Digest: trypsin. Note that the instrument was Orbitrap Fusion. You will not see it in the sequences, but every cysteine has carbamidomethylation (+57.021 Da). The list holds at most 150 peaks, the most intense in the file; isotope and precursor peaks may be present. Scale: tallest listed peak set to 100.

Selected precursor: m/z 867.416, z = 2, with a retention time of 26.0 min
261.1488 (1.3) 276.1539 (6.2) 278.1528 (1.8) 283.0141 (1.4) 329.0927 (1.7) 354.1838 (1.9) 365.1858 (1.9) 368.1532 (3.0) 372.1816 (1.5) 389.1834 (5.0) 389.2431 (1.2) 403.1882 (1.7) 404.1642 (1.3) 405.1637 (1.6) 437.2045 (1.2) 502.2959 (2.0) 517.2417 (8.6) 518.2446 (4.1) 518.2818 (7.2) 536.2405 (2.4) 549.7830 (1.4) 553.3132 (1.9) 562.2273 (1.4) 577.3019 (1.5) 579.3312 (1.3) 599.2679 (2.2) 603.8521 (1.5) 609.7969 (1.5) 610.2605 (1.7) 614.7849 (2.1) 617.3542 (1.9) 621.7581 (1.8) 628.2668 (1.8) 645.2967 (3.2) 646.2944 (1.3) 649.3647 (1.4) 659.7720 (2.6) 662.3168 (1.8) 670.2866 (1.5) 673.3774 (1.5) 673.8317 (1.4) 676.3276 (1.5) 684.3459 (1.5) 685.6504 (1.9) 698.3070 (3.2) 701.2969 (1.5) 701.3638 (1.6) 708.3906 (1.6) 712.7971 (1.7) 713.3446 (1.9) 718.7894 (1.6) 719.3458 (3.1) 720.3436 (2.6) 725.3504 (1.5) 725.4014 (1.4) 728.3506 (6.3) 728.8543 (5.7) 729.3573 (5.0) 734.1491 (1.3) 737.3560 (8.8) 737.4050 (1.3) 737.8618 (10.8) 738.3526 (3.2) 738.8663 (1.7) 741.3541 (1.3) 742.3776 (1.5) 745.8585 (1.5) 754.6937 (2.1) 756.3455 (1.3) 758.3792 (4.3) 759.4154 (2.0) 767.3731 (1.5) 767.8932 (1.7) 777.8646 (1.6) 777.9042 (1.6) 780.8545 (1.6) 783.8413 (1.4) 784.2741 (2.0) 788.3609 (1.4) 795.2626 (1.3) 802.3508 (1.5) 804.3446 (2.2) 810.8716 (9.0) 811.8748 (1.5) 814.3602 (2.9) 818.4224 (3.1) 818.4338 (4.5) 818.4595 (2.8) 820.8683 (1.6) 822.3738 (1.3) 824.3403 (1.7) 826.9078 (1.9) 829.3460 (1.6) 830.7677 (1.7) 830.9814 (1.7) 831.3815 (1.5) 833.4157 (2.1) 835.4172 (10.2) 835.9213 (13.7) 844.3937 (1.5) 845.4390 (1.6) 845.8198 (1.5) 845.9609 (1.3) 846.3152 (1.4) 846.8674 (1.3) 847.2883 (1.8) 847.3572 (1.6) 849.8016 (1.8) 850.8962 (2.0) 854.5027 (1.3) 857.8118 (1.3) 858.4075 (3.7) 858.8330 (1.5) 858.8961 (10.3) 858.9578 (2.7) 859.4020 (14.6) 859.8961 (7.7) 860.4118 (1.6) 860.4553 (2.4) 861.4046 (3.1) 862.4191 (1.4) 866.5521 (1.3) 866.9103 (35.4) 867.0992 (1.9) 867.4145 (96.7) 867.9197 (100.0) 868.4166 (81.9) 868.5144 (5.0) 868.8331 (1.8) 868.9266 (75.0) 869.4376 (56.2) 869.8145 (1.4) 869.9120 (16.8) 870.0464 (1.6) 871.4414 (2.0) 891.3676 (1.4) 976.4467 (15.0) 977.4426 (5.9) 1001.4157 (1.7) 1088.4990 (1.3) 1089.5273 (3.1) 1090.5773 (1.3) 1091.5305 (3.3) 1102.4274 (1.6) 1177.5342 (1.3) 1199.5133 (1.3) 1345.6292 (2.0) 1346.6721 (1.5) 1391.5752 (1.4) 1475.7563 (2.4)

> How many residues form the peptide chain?
It contains 14 residues.

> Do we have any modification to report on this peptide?
Yes; oxidation on M2.

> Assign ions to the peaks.
| m/z | ion |
|---|---|
| 276.15 | y2 +EK |
| 389.24 | y3 +I |
| 518.28 | y4 +E |
| 617.35 | y5 +V |
| 861.40 | y7 +DE |
| 976.45 | y8 +D |
| 1089.53 | y9 +L |
| 1345.63 | y11 +QQ |
| 737.36 | y12²⁺ +Q |
| 810.87 | y13²⁺ +M(+15.99) |
| 389.18 | b3 +LM(+15.99)Q |
| 517.24 | b4 +Q |
| 645.30 | b5 +Q |
| 758.38 | b6 +L |
| 844.39 | y7-NH3 |
| 728.35 | y12-H2O²⁺ |
| 802.35 | y13-NH3²⁺ |
| 628.27 | b5-NH3 |
| 741.35 | b6-NH3 |
| 1199.51 | b10-NH3 |
| 835.42 | p-CH4SO²⁺ |
| 858.41 | p-H2O²⁺ |
| 858.90 | p-NH3²⁺ |
| 867.41 | p²⁺ |
| 518.24 | b4 13C |
| 646.29 | b5 13C |
| 728.85 | y12-H2O²⁺ 13C |
| 729.36 | y12-H2O²⁺ 13C2 |
| 737.86 | y12²⁺ 13C |
| 835.92 | p-CH4SO²⁺ 13C |
| 859.40 | p-NH3²⁺ 13C |
| 859.90 | p-NH3²⁺ 13C2 |
| 867.92 | p²⁺ 13C |
| 868.42 | p²⁺ 13C2 |
| 977.44 | y8 13C |

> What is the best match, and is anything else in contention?
LM(+15.99)QQQLDDEVEIEK
Assignment confidence: 99%
Next best: none

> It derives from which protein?
ATP-dependent Clp protease ATP-binding subunit ClpX (clpX, A0A444VTH6, Flavobacterium anhuiense), residues 94 to 107.